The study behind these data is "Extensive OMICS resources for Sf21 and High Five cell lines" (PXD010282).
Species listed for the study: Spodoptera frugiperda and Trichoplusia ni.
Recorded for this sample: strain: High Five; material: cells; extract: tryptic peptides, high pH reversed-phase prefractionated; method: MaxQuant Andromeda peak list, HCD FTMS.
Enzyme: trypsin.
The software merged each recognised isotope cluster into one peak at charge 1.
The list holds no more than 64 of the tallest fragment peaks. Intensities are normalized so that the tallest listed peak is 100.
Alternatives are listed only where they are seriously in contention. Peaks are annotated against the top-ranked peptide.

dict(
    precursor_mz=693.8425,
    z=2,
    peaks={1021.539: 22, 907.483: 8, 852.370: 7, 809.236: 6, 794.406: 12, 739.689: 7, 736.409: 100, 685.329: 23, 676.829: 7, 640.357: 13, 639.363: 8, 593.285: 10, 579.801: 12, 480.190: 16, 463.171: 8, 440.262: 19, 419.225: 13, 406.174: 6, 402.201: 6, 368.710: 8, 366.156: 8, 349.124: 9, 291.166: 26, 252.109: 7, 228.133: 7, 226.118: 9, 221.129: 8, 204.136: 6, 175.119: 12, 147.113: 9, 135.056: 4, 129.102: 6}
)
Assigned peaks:
147.113 → y1
204.136 → y2
291.166 → y3
419.225 → y4
794.406 → y7
907.483 → y8
1021.539 → y9
579.801 → y10 2+
366.156 → b3
480.190 → b4
593.285 → b5
129.102 → y1-H2O
402.201 → y4-NH3
349.124 → b3-NH3
463.171 → b4-NH3
852.370 → b7-NH3
685.329 → precursor-NH3 2+
228.133 → int(NI)
252.109 → int(NH)
Call: NNHNIFEVQSGK
Posterior probability: 99%
Mods: none; Error: +1.2 ppm; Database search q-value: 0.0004; Organism: Trichoplusia ni; Stretches of unproven order: F6-V8